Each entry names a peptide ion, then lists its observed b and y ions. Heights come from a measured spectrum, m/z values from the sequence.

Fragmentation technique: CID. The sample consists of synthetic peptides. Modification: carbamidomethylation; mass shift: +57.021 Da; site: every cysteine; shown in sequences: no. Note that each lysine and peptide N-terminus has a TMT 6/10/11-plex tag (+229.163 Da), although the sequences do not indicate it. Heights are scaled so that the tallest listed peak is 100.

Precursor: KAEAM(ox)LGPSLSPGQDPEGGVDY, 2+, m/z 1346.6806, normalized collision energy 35
510.219|2 [y5+] 587.428|11 [b1+] 639.262|3 [y6+] 658.465|6 [b2+]
736.315|86 [y7+] 780.447|10 [b11++] 787.508|21 [b3+] 851.342|9 [y8+]
857.484|2 [b13++] 858.545|18 [b4+] 921.513|6 [b14++] 979.400|63 [y9+]
1005.580|17 [b5+] 1027.553|4 [b16++] 1036.422|4 [y10+] 1092.075|10 [b17++]
1118.664|30 [b6+] 1120.585|12 [b18++] 1133.475|100 [y11+] 1149.096|5 [b19++]
1175.686|31 [b7+] 1198.630|20 [b20++] 1220.507|39 [y12+] 1256.144|54 [b21++]
1272.739|1 [b8+] 1359.771|7 [b9+] 1472.855|44 [b10+] 1517.675|10 [y15+]
1559.887|81 [b11+] 1574.697|12 [y16+] 1687.781|3 [y17+] 1713.961|3 [b13+]
1842.020|11 [b14+] 1957.047|38 [b15+]

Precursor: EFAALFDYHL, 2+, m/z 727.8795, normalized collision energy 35
269.161|13 [y2+] 432.224|22 [y3+] 506.281|7 [b2+] 547.251|4 [y4+]
548.777|3 [y9++] 577.318|4 [b3+] 648.355|47 [b4+] 662.332|100 [b9++]
694.320|5 [y5+] 761.440|19 [b5+] 807.404|2 [y6+] 878.441|2 [y7+]
908.508|10 [b6+] 949.478|4 [y8+] 1023.535|79 [b7+] 1186.598|59 [b8+]

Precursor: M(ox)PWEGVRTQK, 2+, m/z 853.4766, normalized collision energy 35
376.276|11 [y1+] 377.206|26 [b1+] 459.290|11 [y6++] 504.334|6 [y2+]
601.813|2 [b8++] 605.382|11 [y3+] 660.338|4 [b3+] 665.842|66 [b9++]
761.483|11 [y4+] 789.380|45 [b4+] 846.402|2 [b5+] 860.552|2 [y5+]
917.573|62 [y6+] 945.470|2 [b6+] 1046.616|9 [y7+] 1101.571|4 [b7+]
1202.619|2 [b8+] 1232.695|4 [y8+] 1329.748|100 [y9+] 1330.677|55 [b9+]

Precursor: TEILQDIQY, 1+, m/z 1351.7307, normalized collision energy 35
460.260|11 [b2+] 573.345|16 [b3+] 686.429|18 [b4+] 814.487|20 [b5+]
929.514|100 [b6+] 1042.598|58 [b7+] 1170.657|54 [b8+]

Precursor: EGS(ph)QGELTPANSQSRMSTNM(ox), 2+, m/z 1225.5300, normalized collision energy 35
359.213|5 [b1+] 416.234|3 [b2+] 583.233|2 [b3+] 599.216|2 [y5+]
670.290|4 [y12++] 711.291|3 [b4+] 755.317|4 [y6+] 768.313|5 [b5+]
842.349|6 [y7+] 897.355|19 [b6+] 926.425|8 [b15++] 934.417|1 [y17++]
970.408|6 [y8+] 991.946|12 [b16++] 1010.439|29 [b7+] 1017.916|1 [y18++]
1035.462|2 [b17++] 1057.440|13 [y9+] 1085.985|7 [b18++] 1111.487|7 [b8+]
1143.007|34 [b19++] 1171.483|16 [y10+] 1208.540|14 [b9+] 1242.520|1 [y11+]
1279.577|5 [b10+] 1339.573|100 [y12+] 1393.620|9 [b11+] 1440.621|37 [y13+]
1480.652|1 [b12+] 1553.705|22 [y14+] 1608.710|1 [b13+] 1682.747|3 [y15+]
1739.769|9 [y16+] 1851.844|7 [b15+] 1867.827|9 [y17+]

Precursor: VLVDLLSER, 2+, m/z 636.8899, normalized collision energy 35
304.162|1 [y2+] 329.239|20 [b1+] 391.194|2 [y3+] 442.323|20 [b2+]
472.774|6 [y8++] 504.278|5 [y4+] 541.391|18 [b3+] 617.362|100 [y5+]
656.418|82 [b4+] 732.389|18 [y6+] 769.502|17 [b5+] 831.457|13 [y7+]
882.586|13 [b6+] 944.541|24 [y8+] 969.618|4 [b7+] 1098.661|7 [b8+]